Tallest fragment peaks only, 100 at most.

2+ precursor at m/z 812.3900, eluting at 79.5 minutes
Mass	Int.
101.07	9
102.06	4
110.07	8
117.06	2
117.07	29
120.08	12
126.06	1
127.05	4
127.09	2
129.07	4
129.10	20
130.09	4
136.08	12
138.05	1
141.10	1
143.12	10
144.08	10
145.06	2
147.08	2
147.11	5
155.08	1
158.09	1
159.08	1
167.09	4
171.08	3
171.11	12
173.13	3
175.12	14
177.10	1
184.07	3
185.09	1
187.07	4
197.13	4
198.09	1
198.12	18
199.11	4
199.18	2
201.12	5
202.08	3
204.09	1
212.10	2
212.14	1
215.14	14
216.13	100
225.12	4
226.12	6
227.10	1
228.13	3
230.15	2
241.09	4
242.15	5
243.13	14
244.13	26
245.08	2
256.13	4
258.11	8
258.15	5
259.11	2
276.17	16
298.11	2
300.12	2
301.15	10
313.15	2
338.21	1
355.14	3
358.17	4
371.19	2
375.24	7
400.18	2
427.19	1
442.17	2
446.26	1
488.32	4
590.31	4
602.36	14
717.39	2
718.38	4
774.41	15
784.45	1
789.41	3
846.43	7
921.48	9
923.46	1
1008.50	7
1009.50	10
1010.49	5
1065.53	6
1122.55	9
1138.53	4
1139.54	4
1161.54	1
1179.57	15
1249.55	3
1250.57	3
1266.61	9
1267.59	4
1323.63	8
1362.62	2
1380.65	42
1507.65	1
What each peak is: {"a1": 117.07, "imm(F)": 120.08, "b1": 145.06, "y1-NH3": 158.09, "internal VT-CO": 173.13, "y1": 175.12, "internal GGS-H2O": 184.07, "internal VT": 201.12, "internal GGS": 202.08, "a2": 216.13, "b2-H2O": 226.12, "internal NL": 228.13, "b2": 244.13, "y2": 276.17, "b3": 301.15, "b4": 358.17, "y3": 375.24, "internal GDNL": 400.18, "b5-H2O": 427.19, "y4": 488.32, "y5": 602.36, "y6": 717.39, "y7": 774.41, "y8": 921.48, "y9": 1008.50, "y10": 1065.53, "y11": 1122.55, "y12": 1179.57, "b14": 1249.55, "y13": 1266.61, "y14": 1323.63, "y15-H2O": 1362.62, "y15": 1380.65}
Peptide call: [Carbamidomethyl]-SVGGSGGGSFGDNLVTR
Probability: 80%
Lower-ranked matches: another sequence or form - 20%

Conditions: This one is from Homo sapiens. Conditions of this sample: material: skin stratum corneum (tape strip); clinical group: actinic keratosis lesion. Proteins were cut into peptides with trypsin. Acquisition details: instrument Q Exactive, fragmentation HCD.